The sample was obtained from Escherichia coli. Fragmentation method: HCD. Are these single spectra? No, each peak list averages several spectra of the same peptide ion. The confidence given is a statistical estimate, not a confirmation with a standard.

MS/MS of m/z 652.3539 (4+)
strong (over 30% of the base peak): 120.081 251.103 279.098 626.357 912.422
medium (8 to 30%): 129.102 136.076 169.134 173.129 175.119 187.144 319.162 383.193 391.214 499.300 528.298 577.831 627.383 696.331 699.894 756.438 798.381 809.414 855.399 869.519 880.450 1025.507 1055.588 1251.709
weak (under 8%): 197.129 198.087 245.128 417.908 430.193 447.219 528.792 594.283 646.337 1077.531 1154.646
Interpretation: TLSHEQIAQSLFPVGELEKPQVR
Chance of being right: 99%
Other contenders: none close
Calculated monoisotopic mass: 2605.3864 Da; Matched intensity: 47%; Organism: Escherichia coli
Fragment annotation:
ion	m/z
y1	175.12
y4	499.30
y6	756.44
y7	869.52
y9	1055.59
y9^2+	528.30
y10	1154.65
y10^2+	577.83
y11	1251.71
y11^2+	626.36
y11^3+	417.91
y12^2+	699.89
b6	696.33
b7	809.41
b8	880.45
b2-H2O	197.13
b10-H2O	1077.53
a2	187.14
FP internal	245.13
PVGE internal	383.19
immonium F	120.08
y9^2+ isotope	528.79